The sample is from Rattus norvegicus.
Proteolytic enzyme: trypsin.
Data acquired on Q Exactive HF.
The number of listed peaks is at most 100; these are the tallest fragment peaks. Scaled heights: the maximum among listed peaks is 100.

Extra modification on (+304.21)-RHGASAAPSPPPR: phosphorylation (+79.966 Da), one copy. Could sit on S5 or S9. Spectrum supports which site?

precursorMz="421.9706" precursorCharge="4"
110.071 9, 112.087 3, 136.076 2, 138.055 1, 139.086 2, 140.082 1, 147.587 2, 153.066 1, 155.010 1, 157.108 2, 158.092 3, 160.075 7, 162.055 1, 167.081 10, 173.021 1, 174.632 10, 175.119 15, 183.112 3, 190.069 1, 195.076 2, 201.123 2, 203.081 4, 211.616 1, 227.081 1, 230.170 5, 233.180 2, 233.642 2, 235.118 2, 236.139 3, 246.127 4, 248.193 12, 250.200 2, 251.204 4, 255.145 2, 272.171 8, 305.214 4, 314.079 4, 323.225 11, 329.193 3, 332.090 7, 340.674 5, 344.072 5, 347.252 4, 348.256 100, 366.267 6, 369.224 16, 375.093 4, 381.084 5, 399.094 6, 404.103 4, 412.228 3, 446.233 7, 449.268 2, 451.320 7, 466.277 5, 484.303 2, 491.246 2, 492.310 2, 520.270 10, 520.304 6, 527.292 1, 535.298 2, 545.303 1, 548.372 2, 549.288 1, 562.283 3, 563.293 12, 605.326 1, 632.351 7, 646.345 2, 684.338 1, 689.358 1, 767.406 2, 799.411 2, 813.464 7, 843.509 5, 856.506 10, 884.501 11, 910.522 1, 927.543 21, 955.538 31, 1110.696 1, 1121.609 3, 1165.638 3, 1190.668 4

The site turns out to be S9: (+304.21)-RHGASAAPS(+79.97)PPPR. The evidence from b5 at 813.464, b6 at 884.501 and b7 at 955.538 fits S9 and not S5.

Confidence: very strong
Identified fragments: immonium H = 110.071, immonium R-NH3 = 112.087, y1-H2O = 157.108, y1-NH3 = 158.092, y1 = 175.119, y4++ = 233.642, y2-NH3 = 255.145, y2 = 272.171, cleaved tag = 305.214, y3 = 369.224, y4 = 466.277, y5-H3PO4 = 535.298, y6-H3PO4 = 632.351, b5 = 813.464, a6 = 856.506, b6 = 884.501, a7 = 927.543, b7 = 955.538, b9-H3PO4 = 1121.609